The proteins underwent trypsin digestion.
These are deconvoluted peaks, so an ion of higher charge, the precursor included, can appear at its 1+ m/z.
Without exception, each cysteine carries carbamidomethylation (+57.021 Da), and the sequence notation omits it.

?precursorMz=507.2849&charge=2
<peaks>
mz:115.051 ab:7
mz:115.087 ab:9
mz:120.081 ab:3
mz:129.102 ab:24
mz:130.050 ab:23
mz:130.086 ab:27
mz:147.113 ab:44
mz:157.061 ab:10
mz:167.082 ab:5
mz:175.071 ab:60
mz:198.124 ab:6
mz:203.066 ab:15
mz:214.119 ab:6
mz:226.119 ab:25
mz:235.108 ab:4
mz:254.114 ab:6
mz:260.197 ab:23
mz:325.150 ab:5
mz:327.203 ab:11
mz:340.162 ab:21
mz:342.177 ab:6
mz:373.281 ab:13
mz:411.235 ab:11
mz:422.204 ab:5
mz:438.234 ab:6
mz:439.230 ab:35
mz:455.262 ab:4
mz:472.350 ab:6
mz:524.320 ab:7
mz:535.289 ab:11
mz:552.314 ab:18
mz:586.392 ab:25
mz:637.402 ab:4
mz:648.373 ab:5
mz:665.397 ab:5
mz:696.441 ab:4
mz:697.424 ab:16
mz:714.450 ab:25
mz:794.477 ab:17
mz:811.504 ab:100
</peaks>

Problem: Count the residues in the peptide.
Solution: Residue count: 9.

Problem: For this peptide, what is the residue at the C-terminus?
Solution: K (lysine).

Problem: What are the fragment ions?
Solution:
y1-H2O	129.102
y1-NH3	130.086
y1	147.113
a2	175.071
int. PQ-CO	198.124
b2	203.066
int. NV	214.119
int. PQ	226.119
y2	260.197
int. NVL	327.203
int. PQN	340.162
int. QNV	342.177
y3	373.281
int. PQNV	439.230
int. QNVL	455.262
y4	472.350
int. PQNVL	552.314
y5	586.392
int. PQNVLL	665.397
y6-NH3	697.424
y6	714.450
y7-NH3	794.477
y7	811.504

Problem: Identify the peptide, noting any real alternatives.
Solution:
1. DSPQNVLLK - very strong, 99%

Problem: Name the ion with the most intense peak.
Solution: The peak at m/z 811.504 is the ion y7, which here means the last 7 residues (PQNVLLK), charge 1+.